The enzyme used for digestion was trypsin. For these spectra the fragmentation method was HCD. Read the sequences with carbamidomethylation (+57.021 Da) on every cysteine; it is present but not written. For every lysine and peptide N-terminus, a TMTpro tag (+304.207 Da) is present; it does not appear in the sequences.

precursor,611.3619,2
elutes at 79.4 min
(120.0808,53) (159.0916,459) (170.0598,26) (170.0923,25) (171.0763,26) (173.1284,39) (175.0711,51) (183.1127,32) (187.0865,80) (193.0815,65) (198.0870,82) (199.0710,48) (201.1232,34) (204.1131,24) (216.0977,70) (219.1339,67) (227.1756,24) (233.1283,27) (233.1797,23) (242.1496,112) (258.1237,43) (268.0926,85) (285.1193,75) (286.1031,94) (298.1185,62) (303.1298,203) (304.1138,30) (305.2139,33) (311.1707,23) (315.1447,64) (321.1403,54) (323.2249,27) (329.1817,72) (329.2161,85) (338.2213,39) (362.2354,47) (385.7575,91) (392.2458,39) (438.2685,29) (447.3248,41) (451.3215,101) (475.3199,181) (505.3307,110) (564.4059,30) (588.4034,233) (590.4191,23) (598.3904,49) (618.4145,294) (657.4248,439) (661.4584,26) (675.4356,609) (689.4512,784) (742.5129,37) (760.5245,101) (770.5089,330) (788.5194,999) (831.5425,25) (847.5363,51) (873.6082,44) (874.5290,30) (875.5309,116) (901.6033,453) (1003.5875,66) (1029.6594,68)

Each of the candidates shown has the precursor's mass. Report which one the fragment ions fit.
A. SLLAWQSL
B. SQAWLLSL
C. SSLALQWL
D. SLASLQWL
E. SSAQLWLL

The peptide is SLLAWQSL (A).

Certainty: high, 98%
Marked peaks: 159.0916 W immonium | 201.1232 y2-H2O | 219.1339 y2 | 305.2139 tag ion | 329.1817 y3-H2O | 392.2458 b1 | 505.3307 b2 | 590.4191 a3 | 618.4145 b3 | 661.4584 a4 | 689.4512 b4 | 847.5363 a5 | 875.5309 b5 | 1003.5875 b6